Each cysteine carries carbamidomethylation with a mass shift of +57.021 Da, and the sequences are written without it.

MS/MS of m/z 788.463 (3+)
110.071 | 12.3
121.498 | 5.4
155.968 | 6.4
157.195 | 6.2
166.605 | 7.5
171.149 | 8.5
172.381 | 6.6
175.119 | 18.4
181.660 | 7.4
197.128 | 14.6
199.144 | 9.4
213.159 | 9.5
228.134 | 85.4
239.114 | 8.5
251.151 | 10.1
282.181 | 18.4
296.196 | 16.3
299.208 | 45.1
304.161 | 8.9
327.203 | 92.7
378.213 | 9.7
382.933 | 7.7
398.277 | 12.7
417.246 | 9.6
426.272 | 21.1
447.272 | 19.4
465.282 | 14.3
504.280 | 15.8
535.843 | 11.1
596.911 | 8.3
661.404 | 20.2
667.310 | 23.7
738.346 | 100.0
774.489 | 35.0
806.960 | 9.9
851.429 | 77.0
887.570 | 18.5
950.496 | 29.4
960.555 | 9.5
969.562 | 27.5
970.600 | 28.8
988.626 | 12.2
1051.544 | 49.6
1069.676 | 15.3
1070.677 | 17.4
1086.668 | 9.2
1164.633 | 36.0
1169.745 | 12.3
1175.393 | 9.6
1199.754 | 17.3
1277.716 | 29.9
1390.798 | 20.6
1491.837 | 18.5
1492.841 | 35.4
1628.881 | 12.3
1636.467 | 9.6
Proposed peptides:
  GGIVVPVIHTLLLTVLAM(+31.99)SIER, probability 0.90
PTMs: dioxidation on M18
Calculated mass: 2362.3658 Da
Matched intensity: 74%
Cleavages seen: 16 of 21
Precursor neutral mass: 2362.367 Da
Fragment ions:
  110.071 immonium H
  171.149 int(VV-CO)
  175.119 y1
  197.128 int(VP)
  199.144 int(VV)
  213.159 int(IV)
  228.134 b3
  239.114 int(HT)
  251.151 int(IH)
  296.196 int(VVP)
  299.208 a4
  304.161 y2
  327.203 b4
  398.277 a5
  417.246 y3
  426.272 b5
  447.272 int(PVIH)
  465.282 int(IHTL)
  504.280 y4
  661.404 int(PVIHTL)
  667.310 y5
  738.346 y6
  851.429 y7
  950.496 y8
  960.555 y17-H2O²⁺
  969.562 y17²⁺
  1051.544 y9
  1086.668 b11
  1164.633 y10
  1199.754 b12
  1277.716 y11
  1390.798 y12
  1491.837 y13

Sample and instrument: Origin (species): Prevotella intermedia ATCC 25611 = DSM 20706. The sample: strain: ATCC 25611. Proteolytic enzyme: trypsin. Spectra were acquired on Orbitrap Fusion Lumos.